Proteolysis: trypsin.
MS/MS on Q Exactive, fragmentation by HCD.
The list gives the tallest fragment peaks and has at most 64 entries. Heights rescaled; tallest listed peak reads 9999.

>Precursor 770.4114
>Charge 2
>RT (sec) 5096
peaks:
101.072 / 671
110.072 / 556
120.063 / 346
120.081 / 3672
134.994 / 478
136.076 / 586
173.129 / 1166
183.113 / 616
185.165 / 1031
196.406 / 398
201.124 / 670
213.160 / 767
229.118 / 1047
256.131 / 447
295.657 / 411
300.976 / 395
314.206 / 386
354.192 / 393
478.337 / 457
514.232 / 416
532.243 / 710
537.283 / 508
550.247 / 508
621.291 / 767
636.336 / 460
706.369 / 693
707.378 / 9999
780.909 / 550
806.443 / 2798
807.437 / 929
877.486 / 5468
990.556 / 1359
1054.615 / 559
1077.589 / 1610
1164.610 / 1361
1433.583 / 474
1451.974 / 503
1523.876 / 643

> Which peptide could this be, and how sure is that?
IDFSSIAVPGTSSPR(+6.02)
Certainty: 99%

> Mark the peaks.
707.378 [y7], 354.192 [y7^2], 806.443 [y8], 877.486 [y9], 990.556 [y10], 1077.589 [y11], 1164.610 [y12], 229.118 [b2], 550.247 [b5], 532.243 [b5-18], 201.124 [a2], 120.081 [imm. F]